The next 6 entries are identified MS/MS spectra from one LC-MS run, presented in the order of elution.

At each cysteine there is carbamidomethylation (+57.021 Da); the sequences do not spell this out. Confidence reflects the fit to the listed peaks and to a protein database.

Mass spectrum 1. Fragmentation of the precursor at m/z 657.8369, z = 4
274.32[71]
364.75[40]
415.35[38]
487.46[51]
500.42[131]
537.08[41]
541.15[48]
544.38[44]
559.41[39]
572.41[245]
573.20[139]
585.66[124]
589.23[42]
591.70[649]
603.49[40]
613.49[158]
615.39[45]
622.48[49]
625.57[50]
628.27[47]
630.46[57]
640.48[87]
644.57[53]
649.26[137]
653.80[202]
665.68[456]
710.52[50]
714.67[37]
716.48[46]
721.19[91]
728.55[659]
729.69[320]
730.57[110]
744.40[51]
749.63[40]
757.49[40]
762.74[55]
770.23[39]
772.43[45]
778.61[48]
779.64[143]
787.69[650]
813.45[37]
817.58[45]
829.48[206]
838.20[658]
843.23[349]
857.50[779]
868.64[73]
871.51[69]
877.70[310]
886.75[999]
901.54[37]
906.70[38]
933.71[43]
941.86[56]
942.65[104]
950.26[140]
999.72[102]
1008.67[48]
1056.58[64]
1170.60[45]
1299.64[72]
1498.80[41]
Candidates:
1. IRTELDEPTDEWGIRVESVEVR 99%
Mods: none
Formula: C113H182N32O40
Observed mass: 2627.318 Da
Interpreted peaks:
274.32[71] "y2"
364.75[40] "unassigned"
415.35[38] "unassigned"
487.46[51] "unassigned"
500.42[131] "b4"
537.08[41] "unassigned"
541.15[48] "unassigned"
544.38[44] "unassigned"
559.41[39] "unassigned"
572.41[245] "y5-NH3 or y10++"
573.20[139] "unassigned"
585.66[124] "unassigned"
589.23[42] "unassigned"
591.70[649] "y15+++"
603.49[40] "unassigned"
613.49[158] "b5"
615.39[45] "unassigned"
622.48[49] "unassigned"
625.57[50] "unassigned"
628.27[47] "unassigned"
630.46[57] "unassigned"
640.48[87] "unassigned"
644.57[53] "unassigned"
649.26[137] "unassigned"
653.80[202] "precursor-H2O++++"
665.68[456] "y11++"
710.52[50] "unassigned"
714.67[37] "unassigned"
716.48[46] "unassigned"
721.19[91] "y12-H2O++"
728.55[659] "b6"
729.69[320] "b6 iso1"
730.57[110] "unassigned"
744.40[51] "unassigned"
749.63[40] "unassigned"
757.49[40] "unassigned"
762.74[55] "unassigned"
770.23[39] "unassigned"
772.43[45] "unassigned"
778.61[48] "y13-H2O++"
779.64[143] "unassigned"
787.69[650] "y13++"
813.45[37] "unassigned"
817.58[45] "y7"
829.48[206] "unassigned"
838.20[658] "y14++"
843.23[349] "unassigned"
857.50[779] "b7"
868.64[73] "unassigned"
871.51[69] "unassigned"
877.70[310] "y15-H2O++"
886.75[999] "y15++"
901.54[37] "unassigned"
906.70[38] "b15++"
933.71[43] "unassigned"
941.86[56] "unassigned"
942.65[104] "unassigned"
950.26[140] "unassigned"
999.72[102] "y17-H2O++"
1008.67[48] "y17++"
1056.58[64] "unassigned"
1170.60[45] "b10"
1299.64[72] "b11"
1498.80[41] "unassigned"

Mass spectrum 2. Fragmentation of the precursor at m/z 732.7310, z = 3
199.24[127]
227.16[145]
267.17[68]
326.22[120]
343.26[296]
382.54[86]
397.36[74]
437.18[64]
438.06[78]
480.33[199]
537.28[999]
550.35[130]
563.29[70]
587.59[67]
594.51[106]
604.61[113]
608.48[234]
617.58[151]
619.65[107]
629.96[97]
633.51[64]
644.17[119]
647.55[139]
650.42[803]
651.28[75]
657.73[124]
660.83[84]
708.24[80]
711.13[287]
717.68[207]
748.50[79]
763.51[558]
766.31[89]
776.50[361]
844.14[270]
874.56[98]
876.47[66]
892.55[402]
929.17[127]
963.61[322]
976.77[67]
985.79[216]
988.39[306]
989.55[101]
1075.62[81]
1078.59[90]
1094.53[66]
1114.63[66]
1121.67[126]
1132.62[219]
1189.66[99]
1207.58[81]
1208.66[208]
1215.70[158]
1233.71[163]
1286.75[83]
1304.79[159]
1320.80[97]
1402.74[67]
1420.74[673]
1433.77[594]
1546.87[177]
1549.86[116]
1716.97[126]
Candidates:
1. LLLGLHEPDSGTAELLGHPAR 99%
Mods: none
Formula: C97H158N28O30
Observed mass: 2195.171 Da
Interpreted peaks:
199.24[127] "a2"
227.16[145] "b2"
267.17[68] "unassigned"
326.22[120] "unassigned"
343.26[296] "y3"
382.54[86] "y7++"
397.36[74] "b4"
437.18[64] "b8++"
438.06[78] "unassigned"
480.33[199] "y4"
537.28[999] "y5"
550.35[130] "unassigned"
563.29[70] "y16+++"
587.59[67] "unassigned"
594.51[106] "unassigned"
604.61[113] "unassigned"
608.48[234] "b12-H2O++"
617.58[151] "b12++"
619.65[107] "unassigned"
629.96[97] "unassigned"
633.51[64] "y6-NH3"
644.17[119] "b13-H2O++"
647.55[139] "b6"
650.42[803] "y6"
651.28[75] "y6 iso1"
657.73[124] "y19+++"
660.83[84] "unassigned"
708.24[80] "unassigned"
711.13[287] "y14++"
717.68[207] "b14++"
748.50[79] "a7"
763.51[558] "y7"
766.31[89] "unassigned"
776.50[361] "b7"
844.14[270] "y16++"
874.56[98] "y8-H2O"
876.47[66] "unassigned"
892.55[402] "y8"
929.17[127] "y18++"
963.61[322] "y9"
976.77[67] "y19-H2O++"
985.79[216] "y19++"
988.39[306] "unassigned"
989.55[101] "unassigned"
1075.62[81] "b10"
1078.59[90] "unassigned"
1094.53[66] "unassigned"
1114.63[66] "b11-H2O"
1121.67[126] "y11"
1132.62[219] "b11"
1189.66[99] "unassigned"
1207.58[81] "unassigned"
1208.66[208] "y12"
1215.70[158] "b12-H2O"
1233.71[163] "b12"
1286.75[83] "b13-H2O"
1304.79[159] "b13"
1320.80[97] "unassigned"
1402.74[67] "y14-H2O"
1420.74[673] "y14"
1433.77[594] "b14"
1546.87[177] "b15"
1549.86[116] "y15"
1716.97[126] "b17"

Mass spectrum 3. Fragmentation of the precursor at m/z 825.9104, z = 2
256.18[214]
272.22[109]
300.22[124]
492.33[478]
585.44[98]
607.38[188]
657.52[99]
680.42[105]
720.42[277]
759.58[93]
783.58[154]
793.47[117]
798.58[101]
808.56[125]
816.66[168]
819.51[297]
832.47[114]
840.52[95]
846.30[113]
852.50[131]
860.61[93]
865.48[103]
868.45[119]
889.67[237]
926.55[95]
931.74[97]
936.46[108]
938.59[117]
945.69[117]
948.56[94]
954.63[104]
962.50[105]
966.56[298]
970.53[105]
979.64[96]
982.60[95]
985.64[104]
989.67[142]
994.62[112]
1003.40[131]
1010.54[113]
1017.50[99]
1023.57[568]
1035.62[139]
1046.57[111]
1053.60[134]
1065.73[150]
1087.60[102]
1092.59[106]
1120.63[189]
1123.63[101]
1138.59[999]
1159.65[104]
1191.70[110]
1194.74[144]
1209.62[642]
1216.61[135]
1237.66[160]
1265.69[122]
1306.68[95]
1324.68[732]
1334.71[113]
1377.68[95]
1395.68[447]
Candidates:
1. AALADADGFVLDGYPR 99%
Mods: none
Formula: C74H111N19O24
Observed mass: 1649.806 Da
Interpreted peaks:
256.18[214] "b3"
272.22[109] "y2"
300.22[124] "unassigned"
492.33[478] "y4"
585.44[98] "unassigned"
607.38[188] "y5"
657.52[99] "unassigned"
680.42[105] "unassigned"
720.42[277] "y6"
759.58[93] "unassigned"
783.58[154] "unassigned"
793.47[117] "unassigned"
798.58[101] "unassigned"
808.56[125] "unassigned"
816.66[168] "unassigned"
819.51[297] "y7"
832.47[114] "b9"
840.52[95] "unassigned"
846.30[113] "unassigned"
852.50[131] "unassigned"
860.61[93] "unassigned"
865.48[103] "unassigned"
868.45[119] "unassigned"
889.67[237] "unassigned"
926.55[95] "unassigned"
931.74[97] "unassigned"
936.46[108] "unassigned"
938.59[117] "unassigned"
945.69[117] "unassigned"
948.56[94] "y8-H2O"
954.63[104] "unassigned"
962.50[105] "unassigned"
966.56[298] "y8"
970.53[105] "unassigned"
979.64[96] "unassigned"
982.60[95] "unassigned"
985.64[104] "unassigned"
989.67[142] "unassigned"
994.62[112] "unassigned"
1003.40[131] "unassigned"
1010.54[113] "unassigned"
1017.50[99] "unassigned"
1023.57[568] "y9"
1035.62[139] "unassigned"
1046.57[111] "unassigned"
1053.60[134] "unassigned"
1065.73[150] "unassigned"
1087.60[102] "unassigned"
1092.59[106] "unassigned"
1120.63[189] "y10-H2O"
1123.63[101] "unassigned"
1138.59[999] "y10"
1159.65[104] "b12"
1191.70[110] "unassigned"
1194.74[144] "unassigned"
1209.62[642] "y11"
1216.61[135] "b13"
1237.66[160] "unassigned"
1265.69[122] "unassigned"
1306.68[95] "y12-H2O"
1324.68[732] "y12"
1334.71[113] "unassigned"
1377.68[95] "y13-H2O"
1395.68[447] "y13"

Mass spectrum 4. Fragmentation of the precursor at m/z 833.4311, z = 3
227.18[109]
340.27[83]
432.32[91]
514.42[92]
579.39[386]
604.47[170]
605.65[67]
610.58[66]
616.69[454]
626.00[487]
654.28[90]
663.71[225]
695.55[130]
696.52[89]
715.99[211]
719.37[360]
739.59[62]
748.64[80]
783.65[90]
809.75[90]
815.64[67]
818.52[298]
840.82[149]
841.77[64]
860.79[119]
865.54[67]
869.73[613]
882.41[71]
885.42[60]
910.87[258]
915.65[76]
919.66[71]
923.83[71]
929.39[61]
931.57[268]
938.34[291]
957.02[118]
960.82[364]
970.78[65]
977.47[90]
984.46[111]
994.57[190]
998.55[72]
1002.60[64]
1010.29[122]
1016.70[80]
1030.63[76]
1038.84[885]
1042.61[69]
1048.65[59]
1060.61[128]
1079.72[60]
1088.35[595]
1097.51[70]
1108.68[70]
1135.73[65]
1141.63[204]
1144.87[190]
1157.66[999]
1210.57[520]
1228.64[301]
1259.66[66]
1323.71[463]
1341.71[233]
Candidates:
1. LLVDAHDTEFSIPELVDATGVTR 99%
Mods: none
Formula: C110H176N28O38
Observed mass: 2497.271 Da
Interpreted peaks:
227.18[109] "b2"
340.27[83] "unassigned"
432.32[91] "y4"
514.42[92] "unassigned"
579.39[386] "y11++"
604.47[170] "y6"
605.65[67] "y6 iso1"
610.58[66] "unassigned"
616.69[454] "unassigned"
626.00[487] "unassigned"
654.28[90] "unassigned"
663.71[225] "unassigned"
695.55[130] "unassigned"
696.52[89] "unassigned"
715.99[211] "unassigned"
719.37[360] "y7"
739.59[62] "unassigned"
748.64[80] "unassigned"
783.65[90] "unassigned"
809.75[90] "unassigned"
815.64[67] "unassigned"
818.52[298] "y8"
840.82[149] "b15++"
841.77[64] "unassigned"
860.79[119] "unassigned"
865.54[67] "b8"
869.73[613] "unassigned"
882.41[71] "unassigned"
885.42[60] "unassigned"
910.87[258] "unassigned"
915.65[76] "unassigned"
919.66[71] "unassigned"
923.83[71] "unassigned"
929.39[61] "unassigned"
931.57[268] "y9"
938.34[291] "unassigned"
957.02[118] "unassigned"
960.82[364] "unassigned"
970.78[65] "unassigned"
977.47[90] "b9-NH3"
984.46[111] "unassigned"
994.57[190] "b9"
998.55[72] "unassigned"
1002.60[64] "unassigned"
1010.29[122] "unassigned"
1016.70[80] "unassigned"
1030.63[76] "unassigned"
1038.84[885] "unassigned"
1042.61[69] "y10-H2O"
1048.65[59] "unassigned"
1060.61[128] "y10"
1079.72[60] "unassigned"
1088.35[595] "unassigned"
1097.51[70] "unassigned"
1108.68[70] "unassigned"
1135.73[65] "unassigned"
1141.63[204] "b10"
1144.87[190] "unassigned"
1157.66[999] "y11"
1210.57[520] "unassigned"
1228.64[301] "b11"
1259.66[66] "unassigned"
1323.71[463] "b12-H2O"
1341.71[233] "b12"

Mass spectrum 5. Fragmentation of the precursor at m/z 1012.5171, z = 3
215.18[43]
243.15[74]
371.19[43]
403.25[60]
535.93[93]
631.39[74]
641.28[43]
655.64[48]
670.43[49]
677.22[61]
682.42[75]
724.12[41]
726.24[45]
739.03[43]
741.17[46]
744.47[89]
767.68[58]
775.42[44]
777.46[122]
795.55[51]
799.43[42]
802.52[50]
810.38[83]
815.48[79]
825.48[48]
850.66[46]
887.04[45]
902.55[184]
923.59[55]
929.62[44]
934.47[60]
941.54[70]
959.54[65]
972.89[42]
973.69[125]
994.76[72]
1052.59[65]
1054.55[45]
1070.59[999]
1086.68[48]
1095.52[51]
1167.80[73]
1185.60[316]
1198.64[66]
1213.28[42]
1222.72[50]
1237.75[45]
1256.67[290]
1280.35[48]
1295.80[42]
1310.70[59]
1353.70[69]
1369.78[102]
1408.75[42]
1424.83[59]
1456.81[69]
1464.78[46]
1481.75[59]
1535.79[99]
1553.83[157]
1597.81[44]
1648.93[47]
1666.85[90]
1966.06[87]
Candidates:
1. ELLEQMGALHGTSADLLADPASAILDIDR 99%
Mods: none
Formula: C130H215N35O46S
Observed mass: 3034.529 Da
Interpreted peaks:
215.18[43] "a2"
243.15[74] "b2"
371.19[43] "unassigned"
403.25[60] "y3"
535.93[93] "y10++"
631.39[74] "y5"
641.28[43] "unassigned"
655.64[48] "unassigned"
670.43[49] "unassigned"
677.22[61] "unassigned"
682.42[75] "unassigned"
724.12[41] "unassigned"
726.24[45] "unassigned"
739.03[43] "unassigned"
741.17[46] "unassigned"
744.47[89] "y6"
767.68[58] "unassigned"
775.42[44] "unassigned"
777.46[122] "b15++"
795.55[51] "unassigned"
799.43[42] "y15++"
802.52[50] "unassigned"
810.38[83] "unassigned"
815.48[79] "y7"
825.48[48] "unassigned"
850.66[46] "unassigned"
887.04[45] "unassigned"
902.55[184] "y8"
923.59[55] "unassigned"
929.62[44] "unassigned"
934.47[60] "unassigned"
941.54[70] "unassigned"
959.54[65] "unassigned"
972.89[42] "unassigned"
973.69[125] "y9"
994.76[72] "unassigned"
1052.59[65] "y10-H2O"
1054.55[45] "unassigned"
1070.59[999] "y10"
1086.68[48] "unassigned"
1095.52[51] "unassigned"
1167.80[73] "unassigned"
1185.60[316] "y11"
1198.64[66] "unassigned"
1213.28[42] "unassigned"
1222.72[50] "unassigned"
1237.75[45] "unassigned"
1256.67[290] "y12"
1280.35[48] "unassigned"
1295.80[42] "unassigned"
1310.70[59] "unassigned"
1353.70[69] "unassigned"
1369.78[102] "y13"
1408.75[42] "unassigned"
1424.83[59] "unassigned"
1456.81[69] "unassigned"
1464.78[46] "unassigned"
1481.75[59] "unassigned"
1535.79[99] "b15-H2O"
1553.83[157] "b15"
1597.81[44] "y15"
1648.93[47] "b16-H2O"
1666.85[90] "b16"
1966.06[87] "b19"

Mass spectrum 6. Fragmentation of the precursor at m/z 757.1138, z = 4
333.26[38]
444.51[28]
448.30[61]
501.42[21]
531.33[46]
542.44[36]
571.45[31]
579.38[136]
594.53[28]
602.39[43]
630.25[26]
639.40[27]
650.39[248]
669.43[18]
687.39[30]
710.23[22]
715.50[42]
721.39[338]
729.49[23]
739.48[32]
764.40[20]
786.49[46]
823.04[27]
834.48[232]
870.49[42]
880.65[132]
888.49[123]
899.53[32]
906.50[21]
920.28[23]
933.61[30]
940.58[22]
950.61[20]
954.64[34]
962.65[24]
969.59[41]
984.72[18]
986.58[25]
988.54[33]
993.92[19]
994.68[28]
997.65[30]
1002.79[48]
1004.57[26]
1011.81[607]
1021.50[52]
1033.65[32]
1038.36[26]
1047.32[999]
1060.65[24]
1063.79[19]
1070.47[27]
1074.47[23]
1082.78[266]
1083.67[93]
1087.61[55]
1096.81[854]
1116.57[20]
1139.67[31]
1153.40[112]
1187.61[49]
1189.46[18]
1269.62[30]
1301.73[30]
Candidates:
1. VRETMAAEIGEATREDFDAVLAAMDSAR 99%
Mods: none
Formula: C125H205N37O46S2
Observed mass: 3024.426 Da
Interpreted peaks:
333.26[38] "y3"
444.51[28] "unassigned"
448.30[61] "y4"
501.42[21] "b9++"
531.33[46] "unassigned"
542.44[36] "unassigned"
571.45[31] "unassigned"
579.38[136] "y5"
594.53[28] "unassigned"
602.39[43] "unassigned"
630.25[26] "unassigned"
639.40[27] "unassigned"
650.39[248] "y6"
669.43[18] "unassigned"
687.39[30] "unassigned"
710.23[22] "unassigned"
715.50[42] "unassigned"
721.39[338] "y7"
729.49[23] "unassigned"
739.48[32] "unassigned"
764.40[20] "unassigned"
786.49[46] "unassigned"
823.04[27] "b15++"
834.48[232] "y8"
870.49[42] "b8-H2O"
880.65[132] "b16++"
888.49[123] "b8"
899.53[32] "unassigned"
906.50[21] "unassigned"
920.28[23] "unassigned"
933.61[30] "y9"
940.58[22] "unassigned"
950.61[20] "unassigned"
954.64[34] "unassigned"
962.65[24] "unassigned"
969.59[41] "unassigned"
984.72[18] "unassigned"
986.58[25] "y10-H2O"
988.54[33] "unassigned"
993.92[19] "unassigned"
994.68[28] "unassigned"
997.65[30] "unassigned"
1002.79[48] "unassigned"
1004.57[26] "y10"
1011.81[607] "b18++"
1021.50[52] "unassigned"
1033.65[32] "unassigned"
1038.36[26] "unassigned"
1047.32[999] "b19++"
1060.65[24] "unassigned"
1063.79[19] "unassigned"
1070.47[27] "unassigned"
1074.47[23] "unassigned"
1082.78[266] "unassigned"
1083.67[93] "unassigned"
1087.61[55] "unassigned"
1096.81[854] "b20++"
1116.57[20] "unassigned"
1139.67[31] "unassigned"
1153.40[112] "b21++"
1187.61[49] "b11"
1189.46[18] "unassigned"
1269.62[30] "unassigned"
1301.73[30] "unassigned"

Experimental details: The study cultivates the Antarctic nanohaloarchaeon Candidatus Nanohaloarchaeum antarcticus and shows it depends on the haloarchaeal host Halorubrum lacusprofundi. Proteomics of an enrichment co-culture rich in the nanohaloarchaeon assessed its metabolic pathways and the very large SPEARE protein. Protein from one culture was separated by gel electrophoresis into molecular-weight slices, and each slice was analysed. Conditions of this sample: run type: fraction series; organism: Candidatus Nanohaloarchaeum antarcticus with Halorubrum lacusprofundi (enrichment co-culture); material: cells (whole cell protein extract); extract: SDS-PAGE gel slice, in-gel trypsin digest; fraction: gel slice below 52 kDa. The protein sample was treated with trypsin for digestion. Run on Orbitrap Fusion Lumos. Fragment m/z values are accurate only to about 0.5.